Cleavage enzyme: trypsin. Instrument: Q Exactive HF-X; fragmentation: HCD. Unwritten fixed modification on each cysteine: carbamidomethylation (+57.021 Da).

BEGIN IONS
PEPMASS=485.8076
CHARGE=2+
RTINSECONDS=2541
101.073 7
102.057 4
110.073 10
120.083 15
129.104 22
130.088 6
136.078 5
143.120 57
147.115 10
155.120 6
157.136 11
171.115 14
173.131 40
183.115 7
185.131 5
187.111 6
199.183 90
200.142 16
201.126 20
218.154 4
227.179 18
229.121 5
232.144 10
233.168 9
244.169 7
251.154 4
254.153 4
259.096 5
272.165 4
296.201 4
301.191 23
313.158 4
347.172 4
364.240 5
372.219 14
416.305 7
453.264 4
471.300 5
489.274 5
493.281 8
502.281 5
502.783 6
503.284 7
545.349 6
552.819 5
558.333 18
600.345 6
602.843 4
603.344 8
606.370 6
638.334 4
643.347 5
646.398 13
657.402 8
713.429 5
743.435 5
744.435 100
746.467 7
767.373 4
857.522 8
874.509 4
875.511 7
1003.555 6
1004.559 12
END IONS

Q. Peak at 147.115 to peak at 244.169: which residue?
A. For a gap of 97.054, the match is proline (P), with residue mass 97.053.

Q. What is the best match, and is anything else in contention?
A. {"LISVSGIGPK": "almost certain, 99%"}

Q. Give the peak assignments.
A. 129.10 y1-H2O | 130.09 y1-NH3 | 147.12 y1 | 199.18 a2 | 227.18 b2 | 244.17 y2 | 296.20 b3-H2O | 301.19 y3 | 471.30 y5 | 558.33 y6 | 657.40 y7 | 744.44 y8 | 857.52 y9

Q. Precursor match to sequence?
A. Taking 485.8002 as the calculated m/z, the error equals +15.2 ppm.

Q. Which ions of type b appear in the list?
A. b2.